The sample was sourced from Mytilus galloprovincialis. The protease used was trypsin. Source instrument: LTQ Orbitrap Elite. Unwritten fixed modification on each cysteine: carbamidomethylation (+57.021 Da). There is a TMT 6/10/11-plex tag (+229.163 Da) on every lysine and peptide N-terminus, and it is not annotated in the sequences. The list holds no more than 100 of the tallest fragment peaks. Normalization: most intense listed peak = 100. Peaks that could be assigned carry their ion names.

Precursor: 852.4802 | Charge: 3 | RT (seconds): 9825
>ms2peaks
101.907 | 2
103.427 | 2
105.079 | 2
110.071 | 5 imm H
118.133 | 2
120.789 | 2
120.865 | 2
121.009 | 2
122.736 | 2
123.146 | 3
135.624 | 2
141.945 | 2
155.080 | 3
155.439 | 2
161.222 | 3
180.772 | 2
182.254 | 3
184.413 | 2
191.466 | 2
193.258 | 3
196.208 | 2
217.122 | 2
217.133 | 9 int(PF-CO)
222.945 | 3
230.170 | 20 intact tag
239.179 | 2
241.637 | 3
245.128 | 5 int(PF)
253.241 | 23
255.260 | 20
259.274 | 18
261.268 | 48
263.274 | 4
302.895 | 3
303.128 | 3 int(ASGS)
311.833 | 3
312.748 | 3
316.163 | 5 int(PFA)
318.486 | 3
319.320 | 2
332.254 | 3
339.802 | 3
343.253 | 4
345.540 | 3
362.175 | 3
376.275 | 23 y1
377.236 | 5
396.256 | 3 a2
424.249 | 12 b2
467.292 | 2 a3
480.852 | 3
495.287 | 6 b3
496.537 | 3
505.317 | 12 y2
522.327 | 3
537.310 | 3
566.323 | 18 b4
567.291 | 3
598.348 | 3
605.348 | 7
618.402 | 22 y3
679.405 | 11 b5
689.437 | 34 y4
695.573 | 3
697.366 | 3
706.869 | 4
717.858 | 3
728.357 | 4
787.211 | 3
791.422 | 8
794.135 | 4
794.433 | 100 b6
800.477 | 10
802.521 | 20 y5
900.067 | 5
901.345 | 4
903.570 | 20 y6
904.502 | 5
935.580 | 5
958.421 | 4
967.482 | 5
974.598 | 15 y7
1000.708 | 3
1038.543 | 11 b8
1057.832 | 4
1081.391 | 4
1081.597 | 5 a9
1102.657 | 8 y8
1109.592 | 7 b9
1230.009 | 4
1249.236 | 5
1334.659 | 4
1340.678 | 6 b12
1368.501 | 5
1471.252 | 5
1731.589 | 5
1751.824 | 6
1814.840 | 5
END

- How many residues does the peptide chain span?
  It contains 21 residues.

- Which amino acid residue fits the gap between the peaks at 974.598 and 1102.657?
  The match is glutamine (Q): gap 128.059, residue mass 128.059.

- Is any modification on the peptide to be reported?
  No, none.

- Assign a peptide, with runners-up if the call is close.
  1. GHAALDPFASGSLQATLALEK (very high)

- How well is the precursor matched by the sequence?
  The computed m/z is 852.4793; the error is therefore +1.1 ppm.